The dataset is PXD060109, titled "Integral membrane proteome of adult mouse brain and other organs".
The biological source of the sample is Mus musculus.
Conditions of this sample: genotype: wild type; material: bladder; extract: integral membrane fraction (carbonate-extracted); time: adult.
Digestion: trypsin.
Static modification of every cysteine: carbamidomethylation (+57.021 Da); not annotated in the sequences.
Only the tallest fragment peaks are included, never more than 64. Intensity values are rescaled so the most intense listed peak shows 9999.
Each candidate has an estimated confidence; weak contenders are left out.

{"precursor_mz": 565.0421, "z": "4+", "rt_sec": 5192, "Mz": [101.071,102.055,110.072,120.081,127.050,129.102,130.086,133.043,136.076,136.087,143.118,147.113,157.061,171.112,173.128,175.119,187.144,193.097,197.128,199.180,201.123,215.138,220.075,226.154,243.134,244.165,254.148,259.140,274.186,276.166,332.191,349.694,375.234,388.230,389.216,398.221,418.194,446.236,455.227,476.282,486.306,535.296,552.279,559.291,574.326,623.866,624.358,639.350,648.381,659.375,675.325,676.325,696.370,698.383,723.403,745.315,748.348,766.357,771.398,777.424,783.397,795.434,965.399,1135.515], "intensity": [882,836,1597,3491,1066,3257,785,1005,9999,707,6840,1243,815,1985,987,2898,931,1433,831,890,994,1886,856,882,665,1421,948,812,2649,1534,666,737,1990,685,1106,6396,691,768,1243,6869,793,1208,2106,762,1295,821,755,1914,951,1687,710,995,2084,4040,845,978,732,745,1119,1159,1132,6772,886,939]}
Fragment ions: 147.11 is y1 +K, 244.17 is y2 +P, 486.31 is y4 +NK, 698.38 is y6 +PD, 349.69 is y6^2+, 795.43 is y7 +P, 398.22 is y7^2+, 171.11 is b2 +AV, 1135.52 is b10, 675.33 is b12^2+ +IT, 129.10 is y1-H2O, 130.09 is y1-NH3, 226.15 is y2-H2O, 777.42 is y7-H2O, 389.22 is y7-H2O^2+, 143.12 is a2, 187.14 is internal-IT-CO, 197.13 is internal-IT-H2O, 215.14 is internal-IT, 455.23 is internal-PDNK, 552.28 is internal-PPDNK, 102.06 is Imm-E, 136.08 is Imm-Y
Proposed peptide: AVDEKGWEYGITIPPDNKPK (90%)
Modified residues: none
Formula: C103H157N25O32
Calculated mass: 2256.1426 Da
Bond coverage: 8 of 19
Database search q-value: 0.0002
Species: Mus musculus
Precursor neutral mass: 2256.139 Da
Residues whose order the peaks leave open: A1-V2, D3-G10, I11-T12, P15-D16, N17-K18